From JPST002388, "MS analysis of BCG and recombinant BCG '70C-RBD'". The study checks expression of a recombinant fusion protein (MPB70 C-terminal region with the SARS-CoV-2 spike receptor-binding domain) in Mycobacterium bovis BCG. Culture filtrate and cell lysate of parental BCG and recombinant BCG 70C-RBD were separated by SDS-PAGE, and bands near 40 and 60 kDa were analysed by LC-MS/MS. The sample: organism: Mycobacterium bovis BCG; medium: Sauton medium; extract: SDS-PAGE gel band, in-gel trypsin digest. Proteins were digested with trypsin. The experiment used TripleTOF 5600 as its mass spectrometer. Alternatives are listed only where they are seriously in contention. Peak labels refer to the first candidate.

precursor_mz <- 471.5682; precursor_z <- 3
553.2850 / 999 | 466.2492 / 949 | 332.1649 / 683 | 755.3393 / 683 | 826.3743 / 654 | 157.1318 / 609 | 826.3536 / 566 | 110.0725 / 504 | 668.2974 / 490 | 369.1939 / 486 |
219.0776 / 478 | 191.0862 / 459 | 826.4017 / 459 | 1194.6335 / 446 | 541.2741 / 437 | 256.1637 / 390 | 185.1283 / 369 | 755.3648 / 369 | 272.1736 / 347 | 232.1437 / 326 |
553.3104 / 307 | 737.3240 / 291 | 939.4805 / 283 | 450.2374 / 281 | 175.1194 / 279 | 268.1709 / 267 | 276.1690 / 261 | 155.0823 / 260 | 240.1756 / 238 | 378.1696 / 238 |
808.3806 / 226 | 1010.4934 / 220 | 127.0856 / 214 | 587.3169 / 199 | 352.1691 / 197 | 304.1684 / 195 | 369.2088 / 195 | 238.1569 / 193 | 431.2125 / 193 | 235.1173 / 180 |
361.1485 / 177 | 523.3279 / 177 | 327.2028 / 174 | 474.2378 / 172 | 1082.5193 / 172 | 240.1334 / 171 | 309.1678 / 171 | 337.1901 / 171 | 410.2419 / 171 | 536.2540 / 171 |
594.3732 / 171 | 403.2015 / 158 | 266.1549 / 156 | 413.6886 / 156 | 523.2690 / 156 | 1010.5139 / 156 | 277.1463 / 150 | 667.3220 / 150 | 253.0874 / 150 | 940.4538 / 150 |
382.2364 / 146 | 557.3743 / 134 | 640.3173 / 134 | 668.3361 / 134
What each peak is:
  553.2850 y5
  466.2492 y4
  332.1649 b3
  755.3393 y7
  826.3743 y8
  157.1318 int AL-28
  110.0725 imm. H
  668.2974 y6
  369.1939 y3
  219.0776 b2
  191.0862 a2
  1194.6335 y12
  541.2741 y11(2+)
  256.1637 int ALA
  185.1283 int AL
  232.1437 y2
  737.3240 y7-18
  939.4805 y9
  450.2374 precursor-64(3+)
  175.1194 y1
  155.0823 b2-64
  378.1696 y7(2+)
  808.3806 y8-18
  1010.4934 y10
  587.3169 b6
  352.1691 y3-17
  304.1684 a3
  235.1173 int PH
  523.3279 b6-64
  327.2028 int ALAA
  474.2378 b5
  410.2419 b5-64
  536.2540 y5-17
  403.2015 b4
  413.6886 y8(2+)
  277.1463 y5(2+)
Sequence: M(+15.99)ALAALASDSPHGR
Probability: 99%
Modifications: oxidation on M1
Elemental formula: C58H97N19O20S
Error: -3.6 ppm
Bond coverage: 12 of 13
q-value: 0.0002
Measured neutral mass: 1411.683 Da